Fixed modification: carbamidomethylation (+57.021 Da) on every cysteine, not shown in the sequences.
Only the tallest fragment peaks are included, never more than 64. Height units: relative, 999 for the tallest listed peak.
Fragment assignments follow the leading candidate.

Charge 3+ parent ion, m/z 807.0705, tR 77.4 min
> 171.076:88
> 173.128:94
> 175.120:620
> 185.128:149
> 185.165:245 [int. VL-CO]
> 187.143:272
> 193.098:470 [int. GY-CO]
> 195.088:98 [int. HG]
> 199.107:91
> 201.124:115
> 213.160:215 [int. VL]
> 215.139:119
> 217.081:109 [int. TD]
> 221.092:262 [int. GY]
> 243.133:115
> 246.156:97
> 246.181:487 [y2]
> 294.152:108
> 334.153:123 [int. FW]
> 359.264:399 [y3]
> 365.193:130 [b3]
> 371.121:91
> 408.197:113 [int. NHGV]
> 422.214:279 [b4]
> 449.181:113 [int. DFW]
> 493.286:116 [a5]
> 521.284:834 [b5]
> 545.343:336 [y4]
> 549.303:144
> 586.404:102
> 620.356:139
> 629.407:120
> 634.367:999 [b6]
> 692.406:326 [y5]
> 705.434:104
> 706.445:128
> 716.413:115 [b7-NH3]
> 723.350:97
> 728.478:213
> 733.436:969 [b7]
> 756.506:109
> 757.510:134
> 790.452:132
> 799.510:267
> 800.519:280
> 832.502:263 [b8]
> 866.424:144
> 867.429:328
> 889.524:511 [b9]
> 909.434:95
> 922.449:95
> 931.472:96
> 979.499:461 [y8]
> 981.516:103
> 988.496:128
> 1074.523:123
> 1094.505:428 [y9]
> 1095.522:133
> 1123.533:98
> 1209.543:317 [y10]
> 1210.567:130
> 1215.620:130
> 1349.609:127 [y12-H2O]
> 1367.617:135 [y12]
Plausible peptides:
#1 LNHGVLVVGYGTDDGDDFWIVK: 99%
Formula: C111H163N27O34; Calculated mass: 2418.1856 Da; Error: +1.7 ppm; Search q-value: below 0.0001; Source protein: Cathepsin L (DPMN_031293, A0A9D4RHW8); Position in protein: 306-327; Species: Dreissena polymorpha; Neutral mass: 2418.190 Da; Residues the ladder does not order: L1-H3, G11-T12, G15-D17, V21-K22

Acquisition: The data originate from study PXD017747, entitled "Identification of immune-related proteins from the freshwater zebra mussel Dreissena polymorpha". The sample was obtained from Dreissena polymorpha. Peptides were produced with trypsin as the protease. Spectra were acquired on Q Exactive HF.